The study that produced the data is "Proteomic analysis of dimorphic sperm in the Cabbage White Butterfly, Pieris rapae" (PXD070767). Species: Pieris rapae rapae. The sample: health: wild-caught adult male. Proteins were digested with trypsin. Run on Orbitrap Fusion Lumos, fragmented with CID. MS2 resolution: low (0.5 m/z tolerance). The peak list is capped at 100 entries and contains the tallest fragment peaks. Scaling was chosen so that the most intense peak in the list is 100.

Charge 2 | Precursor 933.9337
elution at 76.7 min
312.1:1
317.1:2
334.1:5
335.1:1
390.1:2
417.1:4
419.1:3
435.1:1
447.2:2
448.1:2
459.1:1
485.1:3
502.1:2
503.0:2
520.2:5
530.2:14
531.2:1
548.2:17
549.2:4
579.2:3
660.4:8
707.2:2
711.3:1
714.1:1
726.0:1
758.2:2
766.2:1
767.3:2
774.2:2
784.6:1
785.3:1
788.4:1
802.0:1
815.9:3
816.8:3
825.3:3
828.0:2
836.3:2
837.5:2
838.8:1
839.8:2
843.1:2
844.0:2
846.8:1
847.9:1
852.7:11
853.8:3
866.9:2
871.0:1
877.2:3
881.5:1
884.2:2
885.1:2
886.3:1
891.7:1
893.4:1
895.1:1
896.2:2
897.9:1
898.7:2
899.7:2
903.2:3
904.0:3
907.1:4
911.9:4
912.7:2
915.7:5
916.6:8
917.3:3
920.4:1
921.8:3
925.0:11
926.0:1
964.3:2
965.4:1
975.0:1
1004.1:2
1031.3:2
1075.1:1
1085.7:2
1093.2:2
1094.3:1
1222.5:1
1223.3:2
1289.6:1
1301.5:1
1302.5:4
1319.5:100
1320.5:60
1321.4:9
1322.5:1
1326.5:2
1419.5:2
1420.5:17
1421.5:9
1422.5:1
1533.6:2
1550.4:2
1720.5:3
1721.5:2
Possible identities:
#1 FADLTPEEQEQMMGLK (prob. 99%)
Elemental formula: C80H127N19O28S2; Monoisotopic mass: 1865.8539 Da; Intensity explained: 65%; Bond coverage: 11 of 15; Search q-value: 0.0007; Protein match: Seminal fluid protein (A0A220K8K6); Protein positions: 87-102; Measured neutral mass: 1865.853 Da
Interpreted peaks: y3+ = 317.1; b3+ = 334.1; a4+ = 419.1; b4+ = 447.2; y4+ = 448.1; a5+ = 520.2; b5-H2O+ = 530.2; b5-H2O+ isotope = 531.2; b5+ = 548.2; b5+ isotope = 549.2; y5+ = 579.2; y11++ = 660.4; y6+ = 707.2; y13-H2O++ = 758.2; y14-H2O++ = 815.9; b8+ = 903.2; parent-H2O++ = 925.0; b9+ = 1031.3; y9+ = 1093.2; y9+ isotope = 1094.3; y11-NH3+ = 1302.5; y11+ = 1319.5; y11+ isotope = 1320.5; y12+ = 1420.5; y12+ isotope = 1421.5; b15+ = 1720.5; b15+ isotope = 1721.5